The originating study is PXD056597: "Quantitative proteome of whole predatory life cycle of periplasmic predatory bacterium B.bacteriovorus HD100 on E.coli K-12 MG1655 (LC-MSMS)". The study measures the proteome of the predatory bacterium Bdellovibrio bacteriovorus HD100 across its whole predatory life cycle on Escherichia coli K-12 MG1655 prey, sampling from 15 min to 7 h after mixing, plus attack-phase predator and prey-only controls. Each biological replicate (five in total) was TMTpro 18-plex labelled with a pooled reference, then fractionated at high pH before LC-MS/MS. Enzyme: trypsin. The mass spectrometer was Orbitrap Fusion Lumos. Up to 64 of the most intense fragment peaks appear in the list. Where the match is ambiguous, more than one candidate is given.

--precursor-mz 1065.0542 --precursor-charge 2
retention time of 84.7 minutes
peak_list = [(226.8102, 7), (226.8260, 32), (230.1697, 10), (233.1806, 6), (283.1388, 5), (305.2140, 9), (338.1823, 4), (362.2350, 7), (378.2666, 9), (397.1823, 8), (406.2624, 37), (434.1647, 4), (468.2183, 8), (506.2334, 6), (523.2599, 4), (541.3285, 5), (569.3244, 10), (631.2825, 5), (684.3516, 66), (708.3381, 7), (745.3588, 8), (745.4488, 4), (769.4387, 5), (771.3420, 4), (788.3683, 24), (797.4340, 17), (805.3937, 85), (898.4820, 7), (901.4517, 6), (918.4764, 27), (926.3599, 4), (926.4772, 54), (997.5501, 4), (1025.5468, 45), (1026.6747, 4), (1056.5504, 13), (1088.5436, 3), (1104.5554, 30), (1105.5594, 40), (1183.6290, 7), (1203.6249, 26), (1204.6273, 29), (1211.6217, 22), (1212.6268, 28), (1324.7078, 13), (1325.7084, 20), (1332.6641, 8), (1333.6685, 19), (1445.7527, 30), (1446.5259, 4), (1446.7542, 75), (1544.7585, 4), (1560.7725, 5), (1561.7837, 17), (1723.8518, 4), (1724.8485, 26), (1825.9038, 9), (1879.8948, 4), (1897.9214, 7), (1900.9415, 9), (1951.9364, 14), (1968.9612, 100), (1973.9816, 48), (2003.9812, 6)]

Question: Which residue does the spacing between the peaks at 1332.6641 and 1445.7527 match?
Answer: The distance between the peaks is 113.0886, which fits the residue mass of leucine or isoleucine (L/I), 113.0841.

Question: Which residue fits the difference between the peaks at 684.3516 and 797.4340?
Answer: It works out to 113.0824, which fits leucine or isoleucine (L/I) (residue mass 113.0841).

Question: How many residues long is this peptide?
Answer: Peptide length = 15 residues.

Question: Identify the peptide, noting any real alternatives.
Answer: (+304.21)-TYDLEVWLPGQNAYR
Certainty: 0.99

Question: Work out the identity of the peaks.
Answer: 283.1388 is PGQ internal, 305.2140 is whole tag, 338.1823 is y_2, 378.2666 is a_1, 397.1823 is PGQN internal, 406.2624 is b_1, 468.2183 is PGQNA internal, 506.2334 is y_4-17, 523.2599 is y_4, 541.3285 is a_2, 569.3244 is b_2, 631.2825 is PGQNAY internal, 684.3516 is b_3, 708.3381 is y_6, 769.4387 is a_4, 788.3683 is y_7-17, 797.4340 is b_4, 805.3937 is y_7, 898.4820 is a_5, 901.4517 is y_8-17, 918.4764 is y_8, 926.4772 is b_5, 997.5501 is a_6, 1025.5468 is b_6, 1104.5554 is y_9, 1105.5594 is y_9 M+1, 1183.6290 is a_7, 1203.6249 is y_10, 1204.6273 is y_10 M+1, 1211.6217 is b_7, 1212.6268 is b_7 M+1, 1324.7078 is b_8, 1325.7084 is b_8 M+1, 1332.6641 is y_11, 1445.7527 is y_12, 1560.7725 is y_13, 1723.8518 is y_14

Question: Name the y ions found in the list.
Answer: y2, y4, y6, y7, y8, y9, y10, y11, y12, y13 and y14.

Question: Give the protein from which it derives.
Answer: Serine--tRNA ligase (serS, Q6MRK1), residues 341 to 355.

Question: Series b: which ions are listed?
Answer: b1, b2, b3, b4, b5, b6, b7 and b8.